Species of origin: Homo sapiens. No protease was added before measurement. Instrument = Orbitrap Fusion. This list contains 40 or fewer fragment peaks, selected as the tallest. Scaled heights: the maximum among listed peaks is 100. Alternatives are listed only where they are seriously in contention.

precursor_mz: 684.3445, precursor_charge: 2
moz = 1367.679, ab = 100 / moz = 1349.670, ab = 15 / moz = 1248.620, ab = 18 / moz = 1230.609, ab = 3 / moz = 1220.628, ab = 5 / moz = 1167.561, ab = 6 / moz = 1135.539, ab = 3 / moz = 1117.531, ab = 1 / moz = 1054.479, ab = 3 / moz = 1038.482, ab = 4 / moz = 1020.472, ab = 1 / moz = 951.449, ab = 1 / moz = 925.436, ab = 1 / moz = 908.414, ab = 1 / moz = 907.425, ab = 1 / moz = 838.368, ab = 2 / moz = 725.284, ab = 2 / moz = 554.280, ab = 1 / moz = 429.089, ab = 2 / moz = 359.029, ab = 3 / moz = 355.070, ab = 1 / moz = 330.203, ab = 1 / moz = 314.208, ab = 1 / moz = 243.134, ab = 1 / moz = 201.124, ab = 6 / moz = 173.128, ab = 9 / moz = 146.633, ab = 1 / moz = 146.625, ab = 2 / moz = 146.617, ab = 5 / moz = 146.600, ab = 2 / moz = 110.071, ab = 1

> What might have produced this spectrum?
1. SLLEQENHSPLT (0.99)

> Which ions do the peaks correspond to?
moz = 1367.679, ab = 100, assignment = precursor+ / moz = 1349.670, ab = 15, assignment = ? / moz = 1248.620, ab = 18, assignment = b11+ / moz = 1230.609, ab = 3, assignment = b11-H2O+ / moz = 1220.628, ab = 5, assignment = a11+ / moz = 1167.561, ab = 6, assignment = y10+ / moz = 1135.539, ab = 3, assignment = b10+ / moz = 1117.531, ab = 1, assignment = b10-H2O+ / moz = 1054.479, ab = 3, assignment = y9+ / moz = 1038.482, ab = 4, assignment = b9+ / moz = 1020.472, ab = 1, assignment = b9-H2O+ / moz = 951.449, ab = 1, assignment = b8+ / moz = 925.436, ab = 1, assignment = y8+ / moz = 908.414, ab = 1, assignment = y8-NH3+ / moz = 907.425, ab = 1, assignment = y8-H2O+ / moz = 838.368, ab = 2, assignment = ? / moz = 725.284, ab = 2, assignment = ? / moz = 554.280, ab = 1, assignment = b5-NH3+ / moz = 429.089, ab = 2, assignment = ? / moz = 359.029, ab = 3, assignment = ? / moz = 355.070, ab = 1, assignment = ? / moz = 330.203, ab = 1, assignment = y3+ / moz = 314.208, ab = 1, assignment = b3+ / moz = 243.134, ab = 1, assignment = ? / moz = 201.124, ab = 6, assignment = b2+ / moz = 173.128, ab = 9, assignment = a2+ / moz = 146.633, ab = 1, assignment = ? / moz = 146.625, ab = 2, assignment = ? / moz = 146.617, ab = 5, assignment = ? / moz = 146.600, ab = 2, assignment = ? / moz = 110.071, ab = 1, assignment = H immonium